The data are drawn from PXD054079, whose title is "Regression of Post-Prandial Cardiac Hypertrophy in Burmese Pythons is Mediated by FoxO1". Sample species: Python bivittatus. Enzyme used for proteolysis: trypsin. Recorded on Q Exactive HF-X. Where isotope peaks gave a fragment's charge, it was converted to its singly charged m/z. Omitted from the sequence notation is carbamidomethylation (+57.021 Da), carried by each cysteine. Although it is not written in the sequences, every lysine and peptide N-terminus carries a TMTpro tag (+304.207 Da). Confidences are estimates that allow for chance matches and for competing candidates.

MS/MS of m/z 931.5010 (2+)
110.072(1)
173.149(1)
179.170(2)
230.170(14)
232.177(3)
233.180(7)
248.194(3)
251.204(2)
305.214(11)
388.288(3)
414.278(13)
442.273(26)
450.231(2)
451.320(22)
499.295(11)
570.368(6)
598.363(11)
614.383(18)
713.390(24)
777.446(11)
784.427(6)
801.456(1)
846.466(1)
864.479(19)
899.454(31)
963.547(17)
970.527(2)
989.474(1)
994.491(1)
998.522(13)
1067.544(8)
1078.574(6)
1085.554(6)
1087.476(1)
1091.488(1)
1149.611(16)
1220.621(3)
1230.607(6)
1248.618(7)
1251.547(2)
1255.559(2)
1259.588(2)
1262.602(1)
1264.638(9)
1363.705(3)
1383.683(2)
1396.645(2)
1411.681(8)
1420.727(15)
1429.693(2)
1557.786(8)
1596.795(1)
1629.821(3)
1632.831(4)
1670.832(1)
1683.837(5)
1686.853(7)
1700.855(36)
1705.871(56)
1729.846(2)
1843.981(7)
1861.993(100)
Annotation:
451.320,y1 +K
614.383,y2 +Y
777.446,y3 +Y
864.479,y4 +S
963.547,y5 +V
1078.574,y6 +D
1149.611,y7 +A
1264.638,y8 +D
1363.705,y9 +V
1420.727,y10 +G
442.273,b1 +H
499.295,b2 +G
598.363,b3 +V
713.390,b4 +D
784.427,b5 +A
899.454,b6 +D
450.231,b6^2+
998.522,b7 +V
1085.554,b8 +S
1248.618,b9 +Y
1411.681,b10 +Y
846.466,y4-18
1067.544,b8-18
1230.607,b9-18
414.278,a1
570.368,a3
970.527,a7
1220.621,a9
1383.683,a10
1861.993,p
110.072,imm H
305.214,tag ion
Assignment: HGVDADVSYYK (near certain)
Modifications: only the fixed ones
Formula: C72[13C]14H130N16[15N]4O25
Calculated monoisotopic mass: 1860.9867 Da
Mass error: +0.4 ppm
Share of listed intensity explained: 71%
Bond coverage: 10 of 10
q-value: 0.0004
Organism: Python bivittatus
Precursor neutral mass: 1860.987 Da